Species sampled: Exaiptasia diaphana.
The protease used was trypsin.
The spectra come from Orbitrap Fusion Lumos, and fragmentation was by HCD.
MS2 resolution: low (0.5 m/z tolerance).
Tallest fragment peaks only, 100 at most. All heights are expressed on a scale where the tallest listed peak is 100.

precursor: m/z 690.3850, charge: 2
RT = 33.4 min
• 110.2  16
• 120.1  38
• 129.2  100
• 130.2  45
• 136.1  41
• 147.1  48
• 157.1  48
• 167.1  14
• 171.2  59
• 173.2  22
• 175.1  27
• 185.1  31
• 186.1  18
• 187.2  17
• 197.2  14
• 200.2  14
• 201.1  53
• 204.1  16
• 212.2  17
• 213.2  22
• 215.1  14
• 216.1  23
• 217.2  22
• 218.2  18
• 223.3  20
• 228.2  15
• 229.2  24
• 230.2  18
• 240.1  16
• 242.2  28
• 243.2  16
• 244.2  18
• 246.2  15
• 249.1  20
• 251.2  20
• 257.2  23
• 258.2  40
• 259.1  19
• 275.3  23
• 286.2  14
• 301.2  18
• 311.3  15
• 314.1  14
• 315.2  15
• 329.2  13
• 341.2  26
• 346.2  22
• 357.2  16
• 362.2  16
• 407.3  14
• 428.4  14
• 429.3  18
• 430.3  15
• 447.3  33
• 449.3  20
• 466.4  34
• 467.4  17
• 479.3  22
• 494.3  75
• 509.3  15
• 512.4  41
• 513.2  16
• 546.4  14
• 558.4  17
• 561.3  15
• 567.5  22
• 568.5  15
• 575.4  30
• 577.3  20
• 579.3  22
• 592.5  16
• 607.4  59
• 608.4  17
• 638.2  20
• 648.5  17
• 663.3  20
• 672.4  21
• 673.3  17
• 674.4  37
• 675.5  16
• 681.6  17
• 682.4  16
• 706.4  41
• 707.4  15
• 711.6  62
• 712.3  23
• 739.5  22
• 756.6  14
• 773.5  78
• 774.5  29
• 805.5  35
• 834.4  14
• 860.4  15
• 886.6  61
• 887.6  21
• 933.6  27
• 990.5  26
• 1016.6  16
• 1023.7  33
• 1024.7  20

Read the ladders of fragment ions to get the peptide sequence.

The precursor at m/z 690.3850, charge 2+, has a neutral mass of 1378.755 Da.

y fragments, read from the C-terminus, starting with one water and one proton (19.018):
y1 147.1: +128.1 = K/Q
y2 275.3: +128.2 = K/Q
y3 346.2: +70.9 = A
y4 447.3: +101.1 = T
y5 575.4: +128.1 = K/Q
y6 674.4: +99.0 = V
y7 773.5: +99.1 = V
y8 886.6: +113.1 = L/I
y9 1023.7: +137.1 = H
Final y -> MH+: 356.1 = a stretch that the mass alone does not identify

The b ions, taken from the N-terminus, build up from a proton (1.007):
b2 229.2: +228.2 = a gap, perhaps D + L/I, or E + V, or M + P, or N + N
b3 357.2: +128.0 = K/Q
b4 494.3: +137.1 = H
b5 607.4: +113.1 = L/I
b6 706.4: +99.0 = V
b7 805.5: +99.1 = V
b8 933.6: +128.1 = K/Q

Putting the steps together: <228.2>(K/Q)HLVV(K/Q)TA(K/Q)(K/Q). This is not a full sequence. Each L may be isoleucine.

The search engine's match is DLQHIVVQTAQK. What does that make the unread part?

DL accounts for the 228.2 gap (calc. 228.111).
Whole peptide: calculated 1378.757 Da, measured 1378.755.

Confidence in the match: 0.99
Fragment assignments: 147.1 is y1, 275.3 is y2, 346.2 is y3, 447.3 is y4, 575.4 is y5, 674.4 is y6, 773.5 is y7, 886.6 is y8, 1023.7 is y9, 512.4 is y9++, 229.2 is b2, 357.2 is b3, 494.3 is b4, 607.4 is b5, 706.4 is b6, 805.5 is b7, 933.6 is b8, 129.2 is y1-H2O, 429.3 is y4-H2O, 558.4 is y5-NH3, 201.1 is a2, 329.2 is a3 or y3-NH3, 681.6 is parent-H2O++, 110.2 is immonium H, 608.4 is b5 isotope, 675.5 is y6 isotope, 707.4 is b6 isotope, 774.5 is y7 isotope, 887.6 is y8 isotope, 1024.7 is y9 isotope